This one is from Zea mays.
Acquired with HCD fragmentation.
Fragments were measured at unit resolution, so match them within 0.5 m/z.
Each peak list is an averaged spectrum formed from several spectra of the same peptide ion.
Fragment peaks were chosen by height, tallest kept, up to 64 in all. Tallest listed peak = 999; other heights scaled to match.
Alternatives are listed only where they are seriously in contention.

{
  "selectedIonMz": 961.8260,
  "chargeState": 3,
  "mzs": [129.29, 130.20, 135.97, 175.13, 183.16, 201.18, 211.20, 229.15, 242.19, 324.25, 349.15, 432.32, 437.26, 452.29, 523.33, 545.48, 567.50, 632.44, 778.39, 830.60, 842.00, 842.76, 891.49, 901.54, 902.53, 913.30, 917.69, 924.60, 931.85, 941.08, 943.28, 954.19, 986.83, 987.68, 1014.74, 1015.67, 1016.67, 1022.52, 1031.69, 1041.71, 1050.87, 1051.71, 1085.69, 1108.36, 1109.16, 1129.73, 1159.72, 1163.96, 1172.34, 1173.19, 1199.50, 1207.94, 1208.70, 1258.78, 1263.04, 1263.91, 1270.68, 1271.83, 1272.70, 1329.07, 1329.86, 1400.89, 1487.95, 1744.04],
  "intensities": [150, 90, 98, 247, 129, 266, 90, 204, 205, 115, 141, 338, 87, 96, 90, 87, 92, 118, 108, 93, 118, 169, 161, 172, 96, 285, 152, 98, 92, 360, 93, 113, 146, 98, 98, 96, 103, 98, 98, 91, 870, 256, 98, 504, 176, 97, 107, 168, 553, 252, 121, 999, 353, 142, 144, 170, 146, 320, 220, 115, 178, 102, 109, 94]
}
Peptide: EVLQAQDGAFSNRPATIAIAYLTYDR (confidence 99%)
Matched intensity: 47%
Cleavages seen: 14 of 25
Order not fixed by the main ion series: E1-V2, S11-I17, Y21-D25
Marked peaks:
Y immonium: 135.97
y1: 175.13
a2: 201.18
b2-H2O: 211.20
b2: 229.15
b3-H2O: 324.25
b4-H2O: 452.29
b5-H2O: 523.33
y6: 830.60
y7: 901.54
y7+i: 902.53
y16^2: 913.30
y17^2: 986.83
y8: 1014.74
y18^2: 1022.52
y19-H2O^2 or b10-H2O: 1041.71
y19^2: 1050.87
y9: 1085.69
y20^2: 1108.36
y21^2: 1172.34
y22^2: 1207.94
y23^2: 1271.83